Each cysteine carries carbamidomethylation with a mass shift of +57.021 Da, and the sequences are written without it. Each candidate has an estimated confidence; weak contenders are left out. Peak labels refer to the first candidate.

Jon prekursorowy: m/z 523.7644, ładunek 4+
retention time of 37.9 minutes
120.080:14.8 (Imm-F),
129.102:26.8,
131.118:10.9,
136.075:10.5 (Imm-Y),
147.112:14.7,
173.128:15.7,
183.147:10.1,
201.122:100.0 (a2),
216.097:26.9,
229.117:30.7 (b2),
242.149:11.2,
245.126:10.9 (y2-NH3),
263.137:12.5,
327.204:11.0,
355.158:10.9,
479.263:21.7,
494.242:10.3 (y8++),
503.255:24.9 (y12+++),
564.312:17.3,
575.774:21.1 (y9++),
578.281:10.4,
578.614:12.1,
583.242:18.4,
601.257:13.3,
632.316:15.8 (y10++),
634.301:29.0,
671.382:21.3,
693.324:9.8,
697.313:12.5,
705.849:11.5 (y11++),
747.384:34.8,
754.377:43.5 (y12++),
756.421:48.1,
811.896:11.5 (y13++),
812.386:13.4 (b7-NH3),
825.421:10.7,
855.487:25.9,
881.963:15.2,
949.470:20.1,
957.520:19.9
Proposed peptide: DLLQDPFIYHNHHSISR - 0.90
Modified residues: none; Calculated monoisotopic mass: 2091.0286 Da; Intensity explained: 39%; Cleavages seen: 7 of 16; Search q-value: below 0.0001; Source protein: Mitogen-activated protein kinase kinase kinase nsy-1 (nsy-1, Q21029); Residues: 918-934; Taxon: Caenorhabditis elegans; Stretches of unproven order: D1-L2, L3-Q4, H10-R17

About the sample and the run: The sample material stems from Caenorhabditis elegans. Recorded for this sample: material: embryos; treatment: heat stress (26 °C); extract: GFP-Trap immunoprecipitation. enzyme=trypsin. How were the spectra acquired? On Orbitrap Exploris 480, using HCD.